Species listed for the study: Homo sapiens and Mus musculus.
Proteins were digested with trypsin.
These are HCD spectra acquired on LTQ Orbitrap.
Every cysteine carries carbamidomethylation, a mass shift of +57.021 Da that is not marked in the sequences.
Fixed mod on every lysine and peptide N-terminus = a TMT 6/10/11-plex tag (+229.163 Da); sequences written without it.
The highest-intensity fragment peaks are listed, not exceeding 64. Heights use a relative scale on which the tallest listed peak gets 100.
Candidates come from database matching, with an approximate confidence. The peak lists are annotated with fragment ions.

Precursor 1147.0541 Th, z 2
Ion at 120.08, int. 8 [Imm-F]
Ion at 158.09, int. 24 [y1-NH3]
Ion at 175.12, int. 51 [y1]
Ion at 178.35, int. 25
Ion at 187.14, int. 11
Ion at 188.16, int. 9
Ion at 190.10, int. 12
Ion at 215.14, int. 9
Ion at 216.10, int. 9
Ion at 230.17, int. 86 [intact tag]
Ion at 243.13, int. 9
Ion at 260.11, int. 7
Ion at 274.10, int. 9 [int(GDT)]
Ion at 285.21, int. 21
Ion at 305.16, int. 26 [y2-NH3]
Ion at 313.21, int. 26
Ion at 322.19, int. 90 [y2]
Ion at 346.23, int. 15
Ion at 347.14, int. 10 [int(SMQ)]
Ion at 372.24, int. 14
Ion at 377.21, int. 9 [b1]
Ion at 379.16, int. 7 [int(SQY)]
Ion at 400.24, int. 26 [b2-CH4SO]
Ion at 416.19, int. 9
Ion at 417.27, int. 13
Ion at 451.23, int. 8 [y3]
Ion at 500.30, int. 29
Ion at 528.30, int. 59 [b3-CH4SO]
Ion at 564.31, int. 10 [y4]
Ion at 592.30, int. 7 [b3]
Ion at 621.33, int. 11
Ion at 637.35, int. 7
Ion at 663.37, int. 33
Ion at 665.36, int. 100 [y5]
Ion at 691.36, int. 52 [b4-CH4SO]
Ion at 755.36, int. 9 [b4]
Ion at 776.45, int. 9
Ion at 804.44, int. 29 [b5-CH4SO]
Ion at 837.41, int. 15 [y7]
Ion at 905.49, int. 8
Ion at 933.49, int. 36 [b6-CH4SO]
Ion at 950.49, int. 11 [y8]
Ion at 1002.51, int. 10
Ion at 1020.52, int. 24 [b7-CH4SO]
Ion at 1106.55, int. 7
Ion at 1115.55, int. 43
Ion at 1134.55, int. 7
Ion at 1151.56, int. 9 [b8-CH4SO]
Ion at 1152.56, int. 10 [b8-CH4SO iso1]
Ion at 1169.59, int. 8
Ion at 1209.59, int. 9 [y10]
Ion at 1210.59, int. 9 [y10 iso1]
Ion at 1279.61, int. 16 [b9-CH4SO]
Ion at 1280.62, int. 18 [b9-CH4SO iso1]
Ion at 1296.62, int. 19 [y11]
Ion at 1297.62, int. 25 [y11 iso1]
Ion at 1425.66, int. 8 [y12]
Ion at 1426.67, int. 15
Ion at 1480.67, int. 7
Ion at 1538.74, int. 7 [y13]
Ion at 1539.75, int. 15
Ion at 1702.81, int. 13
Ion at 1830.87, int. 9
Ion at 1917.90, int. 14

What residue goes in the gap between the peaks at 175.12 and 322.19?
The gap amounts to 147.07; the matching residue is phenylalanine (F) at residue mass 147.07.

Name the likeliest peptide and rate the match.
M[Oxidation]SQYLESMQIGDTIEFR - 0.99